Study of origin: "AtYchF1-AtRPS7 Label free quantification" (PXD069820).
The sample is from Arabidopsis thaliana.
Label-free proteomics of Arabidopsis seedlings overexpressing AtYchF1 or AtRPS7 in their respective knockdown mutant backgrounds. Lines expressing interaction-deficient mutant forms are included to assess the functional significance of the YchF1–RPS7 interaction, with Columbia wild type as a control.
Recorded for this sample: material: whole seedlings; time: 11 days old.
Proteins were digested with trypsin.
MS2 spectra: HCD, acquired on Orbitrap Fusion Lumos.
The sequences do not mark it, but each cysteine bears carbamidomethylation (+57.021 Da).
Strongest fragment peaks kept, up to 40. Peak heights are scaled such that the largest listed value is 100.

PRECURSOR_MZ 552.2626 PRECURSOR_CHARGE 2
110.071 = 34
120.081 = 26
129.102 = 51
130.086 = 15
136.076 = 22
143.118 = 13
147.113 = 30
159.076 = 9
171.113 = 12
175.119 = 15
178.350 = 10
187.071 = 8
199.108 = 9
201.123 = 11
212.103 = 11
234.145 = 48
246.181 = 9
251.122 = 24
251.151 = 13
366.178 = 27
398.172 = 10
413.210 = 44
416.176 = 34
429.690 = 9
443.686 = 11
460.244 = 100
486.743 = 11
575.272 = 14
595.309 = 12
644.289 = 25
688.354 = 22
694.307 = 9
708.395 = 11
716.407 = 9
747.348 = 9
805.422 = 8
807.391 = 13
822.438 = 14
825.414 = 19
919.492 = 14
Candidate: MFHLDPESK
Probability: 99%
Mods: none
Calculated mass: 1102.5117 Da
Share of listed intensity explained: 71%
Bonds covered: 7 of 8
Stretches of unproven order: P6-E7
Fragment annotation: 110.07 is imm H, 120.08 is imm F, 129.10 is y1-H2O, 130.09 is y1-NH3, 147.11 is y1, 234.15 is y2, 251.12 is a2, 251.15 is int(HL), 366.18 is int(HLD), 398.17 is b3-H2O, 413.21 is y7^2, 416.18 is b3, 460.24 is y4, 486.74 is y8^2, 575.27 is y5, 644.29 is b5, 688.35 is y6, 807.39 is y7-H2O, 825.41 is y7